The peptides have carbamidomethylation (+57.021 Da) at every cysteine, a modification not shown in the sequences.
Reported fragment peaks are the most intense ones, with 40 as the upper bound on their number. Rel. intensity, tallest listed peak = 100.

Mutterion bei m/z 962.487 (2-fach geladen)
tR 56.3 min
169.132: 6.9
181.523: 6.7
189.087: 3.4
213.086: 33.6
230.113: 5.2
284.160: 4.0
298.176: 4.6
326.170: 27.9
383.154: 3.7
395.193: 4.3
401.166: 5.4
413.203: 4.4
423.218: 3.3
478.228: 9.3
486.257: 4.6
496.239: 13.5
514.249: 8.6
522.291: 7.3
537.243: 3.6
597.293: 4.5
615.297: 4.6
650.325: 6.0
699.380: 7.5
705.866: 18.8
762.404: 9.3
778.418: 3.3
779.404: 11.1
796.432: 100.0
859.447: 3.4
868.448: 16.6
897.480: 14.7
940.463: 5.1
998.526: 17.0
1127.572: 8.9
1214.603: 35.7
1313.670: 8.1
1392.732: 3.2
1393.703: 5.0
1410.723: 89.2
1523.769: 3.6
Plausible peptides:
  STPDLPVSETTPPNNNIK (prob. 99%)
Formula: C82H134N22O31
Theoretical neutral mass: 1922.9585 Da
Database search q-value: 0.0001
Protein match: Smr domain-containing protein (KIW84_042400, A0A9D4XCB9)
Location: 43-60
Observed mass: 1922.959 Da
Order not fixed by the main ion series: S1-T2, P3-D4, P13-K18
Fragment matches: 189.087 -> b2+ | 213.086 -> internal PD | 284.160 -> internal PVS | 326.170 -> internal PDL | 383.154 -> b4-H2O+ | 401.166 -> b4+ | 413.203 -> internal PVSE | 486.257 -> a5+ | 496.239 -> b5-H2O+ | 514.249 -> b5+ | 522.291 -> internal PDLPV | 537.243 -> internal PPNNN | 615.297 -> internal PVSETT | 650.325 -> internal PPNNNI | 699.380 -> y6+ | 705.866 -> y13++ | 762.404 -> y14++ | 796.432 -> y7+ | 859.447 -> y16-H2O++ | 868.448 -> y16++ | 897.480 -> y8+ | 998.526 -> y9+ | 1127.572 -> y10+ | 1214.603 -> y11+ | 1313.670 -> y12+ | 1393.703 -> y13-NH3+ | 1410.723 -> y13+

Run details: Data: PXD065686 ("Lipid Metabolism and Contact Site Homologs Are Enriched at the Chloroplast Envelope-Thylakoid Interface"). The sample was obtained from Lathyrus oleraceus. Sample conditions: material: chloroplast membrane fraction; extract: sucrose gradient membrane fraction, in-gel tryptic digest. Proteolysis: trypsin. Acquisition was done on Orbitrap Eclipse.